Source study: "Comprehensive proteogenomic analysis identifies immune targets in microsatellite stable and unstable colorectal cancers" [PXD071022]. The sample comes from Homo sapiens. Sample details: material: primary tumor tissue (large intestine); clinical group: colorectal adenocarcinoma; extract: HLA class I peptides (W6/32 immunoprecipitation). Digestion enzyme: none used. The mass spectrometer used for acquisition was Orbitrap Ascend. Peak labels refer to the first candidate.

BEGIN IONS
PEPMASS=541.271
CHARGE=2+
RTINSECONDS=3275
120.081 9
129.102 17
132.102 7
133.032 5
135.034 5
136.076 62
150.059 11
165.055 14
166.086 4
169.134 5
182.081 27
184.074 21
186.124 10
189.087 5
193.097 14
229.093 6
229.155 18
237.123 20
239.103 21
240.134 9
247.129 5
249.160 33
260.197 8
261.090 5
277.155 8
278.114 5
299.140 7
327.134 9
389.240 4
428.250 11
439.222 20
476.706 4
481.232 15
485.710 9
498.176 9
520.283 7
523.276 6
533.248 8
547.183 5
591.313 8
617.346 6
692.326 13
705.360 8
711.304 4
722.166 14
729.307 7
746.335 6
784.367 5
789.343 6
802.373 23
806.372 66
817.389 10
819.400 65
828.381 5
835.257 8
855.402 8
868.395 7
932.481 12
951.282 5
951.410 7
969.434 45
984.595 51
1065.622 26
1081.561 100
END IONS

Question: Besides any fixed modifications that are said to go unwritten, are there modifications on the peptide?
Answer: No modification to report.

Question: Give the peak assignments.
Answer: y1 +M (150.059); b4 (428.250); b5 +Y (591.313); b6 +N (705.360); b7 +N (819.400); b8 +I (932.481); b2-H2O (240.134); b7-NH3 (802.373); Imm-Y (136.076)

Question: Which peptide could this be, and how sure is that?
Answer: KEAVYNNIM (99%)

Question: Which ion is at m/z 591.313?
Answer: Assignment for m/z 591.313: b5, i.e. the first 5 residues (KEAVY), charge 1+.

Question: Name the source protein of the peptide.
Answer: Interferon-induced helicase C domain-containing protein 1 (IFIH1, Q9BYX4), residues 450 to 458.

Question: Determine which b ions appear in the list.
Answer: b4, b5, b6, b7 and b8.

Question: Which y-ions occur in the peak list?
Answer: y1.